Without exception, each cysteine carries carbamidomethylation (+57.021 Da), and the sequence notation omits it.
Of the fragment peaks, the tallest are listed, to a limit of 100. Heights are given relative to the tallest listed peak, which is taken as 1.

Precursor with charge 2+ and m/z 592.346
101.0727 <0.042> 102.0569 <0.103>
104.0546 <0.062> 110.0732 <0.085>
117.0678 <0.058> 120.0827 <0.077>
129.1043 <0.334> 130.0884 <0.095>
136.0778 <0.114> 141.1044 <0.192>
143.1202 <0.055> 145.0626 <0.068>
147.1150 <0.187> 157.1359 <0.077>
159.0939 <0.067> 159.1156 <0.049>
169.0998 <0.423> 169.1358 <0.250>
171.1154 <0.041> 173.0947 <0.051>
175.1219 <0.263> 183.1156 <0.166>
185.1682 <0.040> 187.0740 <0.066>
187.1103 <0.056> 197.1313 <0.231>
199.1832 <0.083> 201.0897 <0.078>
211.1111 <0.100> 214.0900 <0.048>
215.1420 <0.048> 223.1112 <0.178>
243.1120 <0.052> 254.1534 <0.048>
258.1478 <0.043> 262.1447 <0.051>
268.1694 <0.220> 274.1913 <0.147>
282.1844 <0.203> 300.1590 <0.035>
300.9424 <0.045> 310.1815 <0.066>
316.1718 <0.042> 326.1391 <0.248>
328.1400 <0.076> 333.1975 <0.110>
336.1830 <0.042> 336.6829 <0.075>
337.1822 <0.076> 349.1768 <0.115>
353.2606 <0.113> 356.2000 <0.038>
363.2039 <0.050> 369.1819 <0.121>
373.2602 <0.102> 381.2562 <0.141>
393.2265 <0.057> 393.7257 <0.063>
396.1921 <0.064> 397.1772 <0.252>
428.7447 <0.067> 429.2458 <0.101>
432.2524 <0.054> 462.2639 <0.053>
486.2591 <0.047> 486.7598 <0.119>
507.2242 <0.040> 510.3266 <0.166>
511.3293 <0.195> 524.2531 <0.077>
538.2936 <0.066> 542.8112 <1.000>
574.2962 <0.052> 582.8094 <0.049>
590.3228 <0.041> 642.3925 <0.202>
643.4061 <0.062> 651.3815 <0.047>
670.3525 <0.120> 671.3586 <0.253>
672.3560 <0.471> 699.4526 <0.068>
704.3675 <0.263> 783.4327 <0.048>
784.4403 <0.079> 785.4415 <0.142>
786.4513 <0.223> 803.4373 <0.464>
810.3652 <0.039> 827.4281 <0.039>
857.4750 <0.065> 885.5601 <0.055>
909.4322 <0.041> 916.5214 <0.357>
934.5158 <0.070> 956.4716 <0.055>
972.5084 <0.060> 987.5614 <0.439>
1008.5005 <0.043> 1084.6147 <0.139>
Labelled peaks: y1 = 147.12; y2 = 262.14; y3 = 349.18; y4 = 462.26; y5 = 590.32; y6 = 704.37; y7 = 803.44; y8 = 916.52; y9 = 987.56; y10 = 1084.61; y10(2+) = 542.81; b2 = 197.13; b3 = 268.17; b4 = 381.26; y1-18 = 129.10; y1-17 = 130.09; a2 = 169.14; a4 = 353.26; internal PAI = 282.18; internal NQL = 356.20; immonium Q = 101.07
First choice: VPAIVNQLSDK
Probability correct: 99%
Molecular formula: C52H90N14O17
Matched intensity: 38%
Bonds covered: 10 of 10
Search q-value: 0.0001
From protein: DNA-binding protein Spo0J-like (noc, A0A1D2JYU8)
Position in protein: 101-111

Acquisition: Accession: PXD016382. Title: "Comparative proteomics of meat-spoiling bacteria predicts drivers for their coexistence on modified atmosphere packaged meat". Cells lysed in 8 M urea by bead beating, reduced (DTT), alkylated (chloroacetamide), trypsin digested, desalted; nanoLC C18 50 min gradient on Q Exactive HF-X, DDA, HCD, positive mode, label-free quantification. Recorded for this sample: material: bacterial cells; medium: meat simulation medium; time: exponential growth phase. The protease used was trypsin. Instrument: Q Exactive HF-X; fragmentation: HCD.